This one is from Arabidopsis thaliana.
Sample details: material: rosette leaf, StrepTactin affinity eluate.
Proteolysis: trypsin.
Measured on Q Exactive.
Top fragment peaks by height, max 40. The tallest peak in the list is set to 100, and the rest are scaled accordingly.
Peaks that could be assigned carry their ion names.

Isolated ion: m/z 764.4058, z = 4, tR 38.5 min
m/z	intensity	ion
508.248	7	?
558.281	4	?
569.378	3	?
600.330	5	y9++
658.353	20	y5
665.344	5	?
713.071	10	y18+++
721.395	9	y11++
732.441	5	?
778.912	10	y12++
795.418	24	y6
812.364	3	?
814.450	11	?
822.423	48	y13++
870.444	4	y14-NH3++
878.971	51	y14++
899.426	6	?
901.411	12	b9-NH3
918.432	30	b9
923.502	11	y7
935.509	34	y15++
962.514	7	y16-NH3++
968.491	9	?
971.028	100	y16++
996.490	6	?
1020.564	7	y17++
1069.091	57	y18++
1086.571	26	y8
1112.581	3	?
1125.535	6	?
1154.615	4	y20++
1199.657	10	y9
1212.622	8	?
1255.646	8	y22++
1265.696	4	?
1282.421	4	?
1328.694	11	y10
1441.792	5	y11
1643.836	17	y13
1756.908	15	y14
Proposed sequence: VALFNSDGNPVAILSDIEIYKHPKEER 99%
Modifications: none; Elemental formula: C137H216N36O43; Calculated mass: 3053.5822 Da; Precursor mass error: +3.9 ppm; Matched intensity: 87%; Bond coverage: 16 of 26; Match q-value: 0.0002; Protein: ATP sulfurylase 1, chloroplastic (APS1, Q9LIK9); Organism: Arabidopsis thaliana; Residues whose order the peaks leave open: V1-N5, S6-D7, G8-N9, P23-R27